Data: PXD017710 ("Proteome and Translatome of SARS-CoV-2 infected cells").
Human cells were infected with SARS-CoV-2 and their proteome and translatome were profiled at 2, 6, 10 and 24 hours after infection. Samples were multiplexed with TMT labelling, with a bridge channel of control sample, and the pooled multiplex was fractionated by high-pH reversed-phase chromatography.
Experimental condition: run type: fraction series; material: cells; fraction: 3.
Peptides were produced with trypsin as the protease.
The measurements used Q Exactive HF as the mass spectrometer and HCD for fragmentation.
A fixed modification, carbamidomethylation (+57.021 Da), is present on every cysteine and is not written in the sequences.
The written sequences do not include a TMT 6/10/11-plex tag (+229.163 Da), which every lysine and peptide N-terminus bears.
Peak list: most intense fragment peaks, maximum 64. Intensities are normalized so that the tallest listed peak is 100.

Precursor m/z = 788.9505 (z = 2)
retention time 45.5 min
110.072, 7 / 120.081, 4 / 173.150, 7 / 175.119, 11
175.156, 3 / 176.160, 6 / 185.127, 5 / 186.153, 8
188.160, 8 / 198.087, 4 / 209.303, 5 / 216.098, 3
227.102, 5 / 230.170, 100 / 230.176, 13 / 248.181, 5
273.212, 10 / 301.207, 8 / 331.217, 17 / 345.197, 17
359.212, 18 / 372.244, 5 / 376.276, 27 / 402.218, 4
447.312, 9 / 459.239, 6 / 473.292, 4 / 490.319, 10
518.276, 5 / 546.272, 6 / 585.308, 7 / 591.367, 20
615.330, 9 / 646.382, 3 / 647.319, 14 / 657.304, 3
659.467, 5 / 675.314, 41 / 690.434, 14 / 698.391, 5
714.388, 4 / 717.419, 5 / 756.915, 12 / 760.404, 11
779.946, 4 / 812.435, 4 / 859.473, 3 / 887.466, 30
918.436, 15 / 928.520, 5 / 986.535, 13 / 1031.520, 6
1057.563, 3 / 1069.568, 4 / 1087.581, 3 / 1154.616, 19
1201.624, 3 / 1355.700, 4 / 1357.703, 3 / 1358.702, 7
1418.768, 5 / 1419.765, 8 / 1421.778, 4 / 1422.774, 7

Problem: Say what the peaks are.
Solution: y1 +K = 376.28 | y2 +N = 490.32 | y3 +T = 591.37 | y4 +V = 690.43 | b1 +N(+0.98) = 345.20 | b2 +G = 402.22 | b3 +G = 459.24 | b4 +S = 546.27 | b5 +E = 675.31 | b7 +IV = 887.47 | b8 +V = 986.54 | b9 +T = 1087.58 | b10 +N = 1201.62 | y2-17 = 473.29 | b5-18 = 657.30 | b9-18 = 1069.57 | a4 = 518.28 | a5 = 647.32 | a7 = 859.47 | p-18^2 = 779.95 | cleaved tag = 230.17

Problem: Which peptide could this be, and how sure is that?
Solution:
- N(+0.98)GGSEIVVTNK (prob. 99%)

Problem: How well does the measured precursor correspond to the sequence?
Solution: With a calculated m/z of 788.9510, the error comes to -0.6 ppm.

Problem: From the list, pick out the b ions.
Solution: b1, b2, b3, b4, b5, b7, b8, b9 and b10.